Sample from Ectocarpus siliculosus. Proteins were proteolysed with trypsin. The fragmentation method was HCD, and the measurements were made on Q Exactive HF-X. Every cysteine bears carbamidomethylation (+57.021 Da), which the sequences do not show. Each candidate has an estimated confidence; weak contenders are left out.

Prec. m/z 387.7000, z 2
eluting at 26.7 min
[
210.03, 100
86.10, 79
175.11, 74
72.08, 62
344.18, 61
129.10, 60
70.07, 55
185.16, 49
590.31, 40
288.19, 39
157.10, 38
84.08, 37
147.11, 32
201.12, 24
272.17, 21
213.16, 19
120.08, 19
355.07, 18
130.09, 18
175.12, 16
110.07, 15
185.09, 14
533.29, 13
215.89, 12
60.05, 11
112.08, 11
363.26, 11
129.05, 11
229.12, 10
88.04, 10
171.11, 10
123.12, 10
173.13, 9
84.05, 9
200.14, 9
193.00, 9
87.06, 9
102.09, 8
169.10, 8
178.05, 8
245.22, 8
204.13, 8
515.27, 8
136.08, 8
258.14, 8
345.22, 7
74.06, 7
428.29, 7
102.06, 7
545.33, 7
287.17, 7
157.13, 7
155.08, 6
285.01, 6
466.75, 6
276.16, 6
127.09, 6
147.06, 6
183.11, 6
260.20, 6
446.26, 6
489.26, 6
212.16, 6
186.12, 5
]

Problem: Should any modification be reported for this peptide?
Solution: No, there is none to report.

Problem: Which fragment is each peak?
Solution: immonium L/I at 86.10 | y7(2+) at 344.18 | immonium P at 70.07 | y6 at 590.31 | a2 at 157.10 | y1 at 175.12 | b2 at 185.09 | y5 at 533.29 | a1 at 60.05 | y3 at 345.22

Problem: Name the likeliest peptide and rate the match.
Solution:
- SPGGMGIR	99%

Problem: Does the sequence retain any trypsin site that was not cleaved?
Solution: No.

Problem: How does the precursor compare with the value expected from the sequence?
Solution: The calculated m/z is 387.7000, so the error is +0.1 ppm.